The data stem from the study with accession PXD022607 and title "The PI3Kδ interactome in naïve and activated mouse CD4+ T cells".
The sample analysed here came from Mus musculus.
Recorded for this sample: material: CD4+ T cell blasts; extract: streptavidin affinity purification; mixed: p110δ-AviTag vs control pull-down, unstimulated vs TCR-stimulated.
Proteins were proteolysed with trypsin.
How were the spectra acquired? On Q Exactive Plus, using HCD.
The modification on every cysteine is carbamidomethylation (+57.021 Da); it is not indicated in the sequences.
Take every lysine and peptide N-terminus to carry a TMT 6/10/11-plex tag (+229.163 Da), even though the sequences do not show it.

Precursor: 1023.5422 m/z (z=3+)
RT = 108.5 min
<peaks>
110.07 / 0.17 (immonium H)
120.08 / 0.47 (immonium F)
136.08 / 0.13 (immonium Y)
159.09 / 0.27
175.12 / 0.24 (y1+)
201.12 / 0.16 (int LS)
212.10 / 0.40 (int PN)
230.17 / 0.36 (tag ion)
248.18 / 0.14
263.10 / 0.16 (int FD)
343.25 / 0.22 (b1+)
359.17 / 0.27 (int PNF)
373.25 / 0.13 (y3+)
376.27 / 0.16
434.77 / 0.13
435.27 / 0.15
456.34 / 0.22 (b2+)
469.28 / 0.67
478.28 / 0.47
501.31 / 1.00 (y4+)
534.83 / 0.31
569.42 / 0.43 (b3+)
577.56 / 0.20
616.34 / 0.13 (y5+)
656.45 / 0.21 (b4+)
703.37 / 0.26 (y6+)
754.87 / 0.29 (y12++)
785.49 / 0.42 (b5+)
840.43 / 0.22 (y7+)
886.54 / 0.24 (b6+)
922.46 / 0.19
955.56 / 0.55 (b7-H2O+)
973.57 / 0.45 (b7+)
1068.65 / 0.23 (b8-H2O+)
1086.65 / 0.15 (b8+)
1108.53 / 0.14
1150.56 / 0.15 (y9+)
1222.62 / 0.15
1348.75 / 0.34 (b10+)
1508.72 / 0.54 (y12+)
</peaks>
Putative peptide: LILSETSIFDVLPNFFYHSN(deam)QVVR
Confidence: fairly confident
Not ruled out: nothing close
PTMs: deamidation on N20 | Formula: C141[13C]4H219N32[15N]O40 | Calculated monoisotopic mass: 3067.6222 Da | Precursor error: -5.7 ppm | Cleavages seen: 17 of 23 | Organism: Mus musculus | Residues the ladder does not order: F9-D10, V11-L12, P13-F15, F16-Y17